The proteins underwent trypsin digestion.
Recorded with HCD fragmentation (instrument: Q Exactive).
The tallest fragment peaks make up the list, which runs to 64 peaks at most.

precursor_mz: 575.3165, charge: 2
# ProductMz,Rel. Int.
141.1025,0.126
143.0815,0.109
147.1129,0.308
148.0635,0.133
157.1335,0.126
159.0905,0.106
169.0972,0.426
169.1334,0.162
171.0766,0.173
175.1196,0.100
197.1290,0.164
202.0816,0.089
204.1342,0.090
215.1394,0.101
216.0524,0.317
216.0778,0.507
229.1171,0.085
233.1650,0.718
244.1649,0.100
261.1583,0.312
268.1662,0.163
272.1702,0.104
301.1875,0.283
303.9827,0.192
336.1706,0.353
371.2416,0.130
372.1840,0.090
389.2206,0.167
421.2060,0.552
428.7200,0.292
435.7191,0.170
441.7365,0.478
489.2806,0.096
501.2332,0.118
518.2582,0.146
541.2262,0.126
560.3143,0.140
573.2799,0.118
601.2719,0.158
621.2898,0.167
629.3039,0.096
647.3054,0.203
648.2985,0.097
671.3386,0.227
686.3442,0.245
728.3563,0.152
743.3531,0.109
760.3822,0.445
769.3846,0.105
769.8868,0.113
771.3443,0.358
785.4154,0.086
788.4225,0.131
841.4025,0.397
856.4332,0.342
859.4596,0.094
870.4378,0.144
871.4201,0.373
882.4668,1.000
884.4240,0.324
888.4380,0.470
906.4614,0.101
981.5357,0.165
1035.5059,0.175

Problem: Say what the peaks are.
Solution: 175.1196 = y1 +R; 272.1702 = y2 +P; 371.2416 = y3 +V; 686.3442 = y6 +AED; 785.4154 = y7 +V; 882.4668 = y8 +P; 441.7365 = y8++; 981.5357 = y9 +V; 169.0972 = b2 +AP; 268.1662 = b3 +V; 141.1025 = a2

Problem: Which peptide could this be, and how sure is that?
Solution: APVPVAEDVPR 0.99

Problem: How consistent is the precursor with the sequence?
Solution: The calculated m/z comes out at 575.3168, for an error of -0.5 ppm.

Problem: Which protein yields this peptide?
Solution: Calpastatin (Q9XSX1), residues 470 to 480 (other genes whose proteins hold it: 2).

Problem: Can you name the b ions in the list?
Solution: b2 and b3.